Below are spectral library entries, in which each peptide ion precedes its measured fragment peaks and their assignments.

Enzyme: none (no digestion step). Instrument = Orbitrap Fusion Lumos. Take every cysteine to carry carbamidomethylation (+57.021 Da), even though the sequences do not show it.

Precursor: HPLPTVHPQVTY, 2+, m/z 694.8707
110.071 38 imm(H)
122.081 5
183.149 18 int PL-CO
211.143 12 int PL
226.118 23 int PQ
235.118 47 b2
283.127 6 y2
325.186 21 int PQV
330.191 29 b3-H2O
348.202 15 b3
426.233 9 int PQVT
435.233 11 int PTVH
607.307 42 y5
627.360 8 b6-H2O
645.370 24 b6
736.427 7
744.366 9 y6
754.436 11 a7
759.413 11
764.418 38 b7-H2O
782.428 68 b7
860.458 9
961.530 10
969.555 14
979.541 17 a9
989.532 45 b9-H2O
1007.541 78 b9
1041.533 95 y9
1060.602 20
1078.610 24 a10
1088.596 33 b10-H2O
1106.597 58 b10
1154.617 39 y10
1171.634 16
1189.642 37 b11-H2O
1207.654 25 b11
1251.668 71 y11
1352.704 11
1370.717 92
1388.728 100 prec
Posterior probability: 0.99